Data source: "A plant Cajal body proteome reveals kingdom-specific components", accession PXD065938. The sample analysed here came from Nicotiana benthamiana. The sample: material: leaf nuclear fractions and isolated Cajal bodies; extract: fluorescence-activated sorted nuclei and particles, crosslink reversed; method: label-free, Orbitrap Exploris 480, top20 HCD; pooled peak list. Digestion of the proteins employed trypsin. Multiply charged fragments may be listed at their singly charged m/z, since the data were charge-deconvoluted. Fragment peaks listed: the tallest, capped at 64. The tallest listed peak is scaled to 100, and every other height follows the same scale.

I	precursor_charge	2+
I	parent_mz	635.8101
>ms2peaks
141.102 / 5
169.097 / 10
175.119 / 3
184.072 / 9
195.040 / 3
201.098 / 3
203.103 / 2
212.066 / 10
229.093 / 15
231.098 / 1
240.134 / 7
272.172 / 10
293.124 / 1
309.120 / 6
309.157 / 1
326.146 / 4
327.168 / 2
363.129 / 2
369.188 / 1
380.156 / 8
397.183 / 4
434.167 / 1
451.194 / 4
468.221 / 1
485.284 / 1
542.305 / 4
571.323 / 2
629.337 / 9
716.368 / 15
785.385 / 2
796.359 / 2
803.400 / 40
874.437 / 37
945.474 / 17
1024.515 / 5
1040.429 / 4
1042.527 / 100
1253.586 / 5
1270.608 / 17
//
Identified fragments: 175.119 y1 +R | 272.172 y2 +P | 485.284 y4 +NV | 542.305 y5 +G | 629.337 y6 +S | 716.368 y7 +S | 803.400 y8 +S | 874.437 y9 +A | 945.474 y10 +A | 1042.527 y11 +P | 229.093 b2 +NN | 326.146 b3 +P | 397.183 b4 +A | 468.221 b5 +A | 785.385 y8-H2O | 1024.515 y11-H2O | 212.066 b2-NH3 | 309.120 b3-NH3 | 380.156 b4-NH3 | 451.194 b5-NH3 | 201.098 a2 | 369.188 a4 | 1270.608 prec | 141.102 internal PA-CO | 169.097 internal PA | 240.134 internal PAA | 327.168 internal PAAS
Candidate peptides:
1. NNPAASSSGNVPR 0.99
Mods: none
Matched intensity: 91%
Stretches of unproven order: N10-V11